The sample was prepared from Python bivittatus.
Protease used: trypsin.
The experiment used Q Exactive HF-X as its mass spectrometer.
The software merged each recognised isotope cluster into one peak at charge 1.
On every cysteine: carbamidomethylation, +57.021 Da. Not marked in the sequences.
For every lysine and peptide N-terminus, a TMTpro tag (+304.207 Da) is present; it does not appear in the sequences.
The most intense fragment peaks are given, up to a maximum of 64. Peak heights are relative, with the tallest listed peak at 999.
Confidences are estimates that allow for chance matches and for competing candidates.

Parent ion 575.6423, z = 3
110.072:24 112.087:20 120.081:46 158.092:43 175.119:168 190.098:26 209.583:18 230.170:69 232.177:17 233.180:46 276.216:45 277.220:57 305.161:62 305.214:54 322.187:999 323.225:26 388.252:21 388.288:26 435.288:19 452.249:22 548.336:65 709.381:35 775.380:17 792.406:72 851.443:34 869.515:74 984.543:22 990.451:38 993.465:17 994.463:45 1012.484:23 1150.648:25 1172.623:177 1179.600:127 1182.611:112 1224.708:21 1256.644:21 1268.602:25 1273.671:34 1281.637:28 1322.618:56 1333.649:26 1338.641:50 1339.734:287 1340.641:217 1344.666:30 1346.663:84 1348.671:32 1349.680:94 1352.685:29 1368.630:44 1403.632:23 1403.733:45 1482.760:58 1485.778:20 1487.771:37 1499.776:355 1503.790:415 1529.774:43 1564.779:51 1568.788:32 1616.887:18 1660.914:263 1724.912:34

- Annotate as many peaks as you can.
  * 175.12 = y1+
* 322.19 = y2+
* 869.52 = y4+
* 984.54 = y5+
* 1172.62 = y7+
* 1273.67 = y8+
* 452.25 = b1+
* 1403.73 = b7+
* 158.09 = y1-NH3+
* 305.16 = y2-NH3+
* 1256.64 = y8-NH3+
* 792.41 = b5-CH4SO+
* 1224.71 = b6-CH4SO+
* 1339.73 = b7-CH4SO+
* 1724.91 = prec+
* 112.09 = R-NH3 immonium
* 120.08 = F immonium
* 305.21 = intact tag

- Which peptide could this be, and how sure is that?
  M[+15.9949]TSTDKDFR (high)

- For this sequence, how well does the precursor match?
  The calculated m/z comes out at 575.6426, for an error of -0.5 ppm.

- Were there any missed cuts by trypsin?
  1 left uncut: after K6.

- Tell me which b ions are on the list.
  b1 and b7.

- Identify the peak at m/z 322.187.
  m/z 322.187 represents y2+, namely the last 2 residues (FR), charge 1+.